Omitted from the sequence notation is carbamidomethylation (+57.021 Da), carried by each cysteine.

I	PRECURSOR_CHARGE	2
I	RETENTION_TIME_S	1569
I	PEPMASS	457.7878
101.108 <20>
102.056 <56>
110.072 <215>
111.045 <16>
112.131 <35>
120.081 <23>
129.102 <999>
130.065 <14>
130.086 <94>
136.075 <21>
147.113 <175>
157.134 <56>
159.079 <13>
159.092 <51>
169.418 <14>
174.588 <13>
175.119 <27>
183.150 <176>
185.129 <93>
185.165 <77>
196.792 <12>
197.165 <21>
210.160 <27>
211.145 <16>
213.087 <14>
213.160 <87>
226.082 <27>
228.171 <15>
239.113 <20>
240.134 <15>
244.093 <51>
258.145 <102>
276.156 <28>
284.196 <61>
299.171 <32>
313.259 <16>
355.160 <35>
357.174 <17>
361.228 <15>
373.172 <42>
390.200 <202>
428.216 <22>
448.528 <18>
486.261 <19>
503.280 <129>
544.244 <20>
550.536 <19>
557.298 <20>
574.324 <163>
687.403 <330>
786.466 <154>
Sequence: KVLALNEK 0.99
PTMs: none; Chemical formula: C41H75N11O12; Error: +1.5 ppm; From protein: Iron-containing alcohol dehydrogenase (TPE_0336, S5ZJU8); Measured neutral mass: 913.561 Da
Annotation:
101.108 a1
102.056 E immonium
129.102 y1-H2O
130.086 y1-NH3
147.113 y1
210.160 b2-H2O
211.145 b2-NH3
228.171 b2
258.145 y2-H2O
276.156 y2
284.196 internal VLA
299.171 internal ALN
313.259 a3
357.174 internal LNE
373.172 y3-NH3
390.200 y3
428.216 internal ALNE
486.261 y4-NH3
503.280 y4
557.298 y5-NH3
574.324 y5
687.403 y6
786.466 y7

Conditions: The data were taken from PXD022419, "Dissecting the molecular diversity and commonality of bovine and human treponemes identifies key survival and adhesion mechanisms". Conditions of this sample: organism: Treponema pedis; material: cell pellet. Peptides were produced with trypsin as the protease. Recorded on Q Exactive.